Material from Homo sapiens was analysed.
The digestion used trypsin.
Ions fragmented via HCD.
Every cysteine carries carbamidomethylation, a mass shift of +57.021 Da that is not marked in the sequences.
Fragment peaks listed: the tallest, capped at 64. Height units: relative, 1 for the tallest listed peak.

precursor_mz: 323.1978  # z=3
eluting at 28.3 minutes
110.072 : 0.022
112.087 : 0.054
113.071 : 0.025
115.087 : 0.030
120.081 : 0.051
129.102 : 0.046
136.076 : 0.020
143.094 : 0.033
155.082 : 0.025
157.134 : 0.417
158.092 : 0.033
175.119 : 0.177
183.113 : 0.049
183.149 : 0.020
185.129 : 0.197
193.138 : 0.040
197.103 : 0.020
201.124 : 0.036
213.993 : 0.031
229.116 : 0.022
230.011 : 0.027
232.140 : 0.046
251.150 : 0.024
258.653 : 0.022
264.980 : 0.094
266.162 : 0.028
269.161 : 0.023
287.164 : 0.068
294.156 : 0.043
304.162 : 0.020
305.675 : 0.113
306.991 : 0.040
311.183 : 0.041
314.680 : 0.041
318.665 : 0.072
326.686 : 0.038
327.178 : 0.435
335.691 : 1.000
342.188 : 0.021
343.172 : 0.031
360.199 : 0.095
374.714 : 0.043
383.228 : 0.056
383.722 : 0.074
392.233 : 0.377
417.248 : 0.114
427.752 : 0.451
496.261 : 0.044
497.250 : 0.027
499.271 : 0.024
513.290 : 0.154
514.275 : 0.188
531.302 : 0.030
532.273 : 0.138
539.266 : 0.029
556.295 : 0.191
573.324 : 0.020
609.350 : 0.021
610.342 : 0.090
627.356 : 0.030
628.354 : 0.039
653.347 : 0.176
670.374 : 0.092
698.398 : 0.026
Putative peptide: LALPGRQGR 99%
Modifications: none
Formula: C41H74N16O11
Theoretical neutral mass: 966.5723 Da
Precursor mass error: -0.7 ppm
Intensity explained: 67%
Backbone bonds with an ion: 8 of 8
Species: Homo sapiens
What each peak is:
112.087,immonium R-17
155.082,int. PG
157.134,a2
158.092,y1-17
175.119,y1
185.129,b2
232.140,y2
258.653,y4(2+)
287.164,y5(2+)
311.183,int. PGR
327.178,y6-17(2+)
335.691,y6(2+)
342.188,y3-18
343.172,y3-17
360.199,y3
383.722,y7-17(2+)
392.233,y7(2+)
427.752,y8(2+)
496.261,int. PGRQG
499.271,y4-17
556.295,y5-17
573.324,y5
653.347,y6-17
670.374,y6